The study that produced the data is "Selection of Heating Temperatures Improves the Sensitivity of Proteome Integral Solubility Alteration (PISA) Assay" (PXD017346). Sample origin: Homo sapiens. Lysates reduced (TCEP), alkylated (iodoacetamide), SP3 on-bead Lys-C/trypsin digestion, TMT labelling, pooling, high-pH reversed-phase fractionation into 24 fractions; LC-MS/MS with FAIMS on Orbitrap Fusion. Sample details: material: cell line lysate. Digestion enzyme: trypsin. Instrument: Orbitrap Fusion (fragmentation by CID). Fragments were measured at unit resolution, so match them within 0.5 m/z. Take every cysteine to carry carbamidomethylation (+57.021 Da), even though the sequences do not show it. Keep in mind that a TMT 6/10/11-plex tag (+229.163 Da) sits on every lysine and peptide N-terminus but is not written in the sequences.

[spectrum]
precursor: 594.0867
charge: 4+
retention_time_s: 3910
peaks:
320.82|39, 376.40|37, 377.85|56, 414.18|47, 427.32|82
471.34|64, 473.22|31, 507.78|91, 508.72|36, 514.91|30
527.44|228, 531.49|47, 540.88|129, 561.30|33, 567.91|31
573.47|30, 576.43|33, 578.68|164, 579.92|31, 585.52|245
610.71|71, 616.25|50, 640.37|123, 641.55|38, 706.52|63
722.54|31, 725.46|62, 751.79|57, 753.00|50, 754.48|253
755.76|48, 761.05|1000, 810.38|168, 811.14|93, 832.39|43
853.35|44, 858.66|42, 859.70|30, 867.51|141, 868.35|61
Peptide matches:
#1 LALLNVAT[Dehydrated]QGVHLWDLQDR, probability 65%
#2 LALLNVATQGVHLWD[Dehydrated]LQDR, probability 5%
#3 something else, probability 30%
Localization is not certain.
Neutral mass: 2372.318 Da
Peak annotations, taking the likeliest candidate:
  414.18 b(2)
  427.32 b(6)^2
  507.78 y(13)^3
  527.44 b(3)
  540.88 y(14)^3
  578.68 y(15)^3
  640.37 b(4)
  641.55 b(4)+i
  725.46 y(12)^2
  754.48 b(5)
  761.05 y(13)^2
  810.38 y(14)^2
  832.39 y(6)
  867.51 y(15)^2